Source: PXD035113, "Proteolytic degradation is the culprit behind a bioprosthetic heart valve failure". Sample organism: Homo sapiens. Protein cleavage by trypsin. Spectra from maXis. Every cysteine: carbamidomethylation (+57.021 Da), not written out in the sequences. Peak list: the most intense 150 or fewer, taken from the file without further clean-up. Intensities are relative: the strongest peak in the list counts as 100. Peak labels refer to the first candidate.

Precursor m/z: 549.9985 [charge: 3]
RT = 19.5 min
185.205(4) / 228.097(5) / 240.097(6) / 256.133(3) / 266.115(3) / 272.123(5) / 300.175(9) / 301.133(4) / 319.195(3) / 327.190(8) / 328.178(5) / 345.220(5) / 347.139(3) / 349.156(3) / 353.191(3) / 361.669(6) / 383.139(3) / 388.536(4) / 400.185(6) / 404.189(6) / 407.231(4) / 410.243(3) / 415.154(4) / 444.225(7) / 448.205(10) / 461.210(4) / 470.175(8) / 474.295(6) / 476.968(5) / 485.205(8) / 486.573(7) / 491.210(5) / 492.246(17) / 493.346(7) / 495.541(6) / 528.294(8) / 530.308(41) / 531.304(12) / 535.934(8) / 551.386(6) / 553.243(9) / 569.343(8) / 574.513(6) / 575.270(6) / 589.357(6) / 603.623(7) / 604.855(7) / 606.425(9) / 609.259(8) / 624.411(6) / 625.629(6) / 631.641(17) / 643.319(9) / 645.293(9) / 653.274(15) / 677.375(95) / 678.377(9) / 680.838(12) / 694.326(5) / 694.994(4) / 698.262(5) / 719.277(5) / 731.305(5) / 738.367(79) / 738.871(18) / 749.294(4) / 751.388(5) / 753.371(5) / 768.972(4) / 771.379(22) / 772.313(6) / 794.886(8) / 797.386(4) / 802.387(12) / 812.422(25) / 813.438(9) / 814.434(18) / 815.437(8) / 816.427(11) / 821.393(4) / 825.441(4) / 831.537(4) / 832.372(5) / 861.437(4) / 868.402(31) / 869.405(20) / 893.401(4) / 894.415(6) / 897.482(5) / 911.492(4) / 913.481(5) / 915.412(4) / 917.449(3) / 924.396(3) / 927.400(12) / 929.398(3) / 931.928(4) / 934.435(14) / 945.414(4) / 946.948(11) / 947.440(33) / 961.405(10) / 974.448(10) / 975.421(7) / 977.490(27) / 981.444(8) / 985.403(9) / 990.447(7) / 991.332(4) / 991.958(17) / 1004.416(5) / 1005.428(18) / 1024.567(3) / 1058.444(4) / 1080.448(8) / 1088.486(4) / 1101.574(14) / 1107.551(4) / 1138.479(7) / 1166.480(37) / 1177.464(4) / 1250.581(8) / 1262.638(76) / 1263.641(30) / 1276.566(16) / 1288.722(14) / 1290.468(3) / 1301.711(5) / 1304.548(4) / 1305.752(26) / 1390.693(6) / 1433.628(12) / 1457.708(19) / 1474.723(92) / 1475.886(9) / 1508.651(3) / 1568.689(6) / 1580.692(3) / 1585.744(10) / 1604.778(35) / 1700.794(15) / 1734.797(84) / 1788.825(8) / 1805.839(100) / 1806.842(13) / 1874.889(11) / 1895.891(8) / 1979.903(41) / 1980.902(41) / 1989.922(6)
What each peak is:
319.195 → y3
812.422 → y7
911.492 → y8
1024.567 → y9
569.343 → y10++
604.855 → y11++
1305.752 → y12
624.411 → b6
1288.722 → y12-NH3
Best match: ITKPALLVLNHETAK
Conf.: 0.90
Modifications: none
Formula: C75H130N20O21
Monoisotopic mass: 1646.9719 Da
Error: +1.0 ppm
Share of listed intensity explained: 5%
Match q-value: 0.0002
From protein: Cholesteryl ester transfer protein (CETP, P11597)
Organism: Homo sapiens
Order not shown by the fragments: I1-K3, L9-E12, T13-K15
Probably co-isolated: IVSSAMEPDREYHFGQAVR, charge 4, m/z 548.77; its peaks: y5 530.308, y6 677.375, y7 814.434, y10 1262.638, y12 1474.723, y14 1734.797, y15 1805.839, y17 1979.903